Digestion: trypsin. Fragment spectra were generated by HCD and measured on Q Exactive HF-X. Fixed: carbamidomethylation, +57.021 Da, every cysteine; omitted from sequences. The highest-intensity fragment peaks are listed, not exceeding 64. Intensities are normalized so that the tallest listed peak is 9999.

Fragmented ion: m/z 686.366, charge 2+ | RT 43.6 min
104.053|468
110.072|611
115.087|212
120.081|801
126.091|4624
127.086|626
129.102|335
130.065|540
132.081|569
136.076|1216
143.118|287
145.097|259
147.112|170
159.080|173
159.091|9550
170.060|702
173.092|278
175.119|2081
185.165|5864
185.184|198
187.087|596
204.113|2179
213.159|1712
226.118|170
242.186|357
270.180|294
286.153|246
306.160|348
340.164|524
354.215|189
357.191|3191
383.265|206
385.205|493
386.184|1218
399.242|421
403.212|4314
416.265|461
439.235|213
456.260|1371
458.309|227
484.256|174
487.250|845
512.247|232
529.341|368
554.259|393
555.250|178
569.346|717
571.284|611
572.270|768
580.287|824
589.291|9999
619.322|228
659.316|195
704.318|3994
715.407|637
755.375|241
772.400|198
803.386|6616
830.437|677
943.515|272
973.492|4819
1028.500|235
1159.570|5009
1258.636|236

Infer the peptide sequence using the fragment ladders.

Given a precursor m/z of 686.366 and a charge of 2+, the neutral mass equals 1370.717 Da.

y ladder (C-terminus first), start = water + proton (19.018):
y1 175.119: +156.101 = R
y2 306.160: +131.041 = M
y3 403.212: +97.052 = P
y4 589.291: +186.079 = W
y5 704.318: +115.027 = D
y6 803.386: +99.068 = V
y 973.492: +170.106 = possibly A + V, or G + L/I
y 1159.570: +186.078 = W
y 1258.636: +99.066 = V
Remaining mass between the last y ion and MH+: 113.09 = L/I

For the b series, read from the N-terminus and start from a proton (1.007):
b2 213.159: +212.152 = possibly L/I + V
b3 399.242: +186.083 = W
b 569.346: +170.104 = possibly A + V, or G + L/I

Together the steps give LVW{170.104}VDWPMR, with each open stretch written as its mass. Mass does not tell L from I, so L stands for either.

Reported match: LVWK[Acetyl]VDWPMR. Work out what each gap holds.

K[Acetyl] weighs 170.106, for the gap of 170.104.
Total: 1370.717 Da calculated, 1370.717 Da from the precursor.

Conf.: 0.99
Assigned peaks:
y1+ 175.119
y2+ 306.160
y3+ 403.212
y4+ 589.291
y5+ 704.318
y6+ 803.386
y7+ 973.492
y7++ 487.250
y8+ 1159.570
y8++ 580.287
y9+ 1258.636
b2+ 213.159
b3+ 399.242
b4+ 569.346
y3-NH3+ 386.184
y4-NH3+ 572.270
y8-H2O++ 571.284
a2+ 185.165
K[Acetyl]V-CO internal 242.186
K[Acetyl]V internal 270.180
VW internal 286.153
WK[Acetyl] internal 357.191
K[Acetyl]VD internal 385.205
VWK[Acetyl] internal 456.260
immonium M 104.053
immonium K(ac)-NH3 126.091
immonium K(ac) 143.118
immonium W 159.091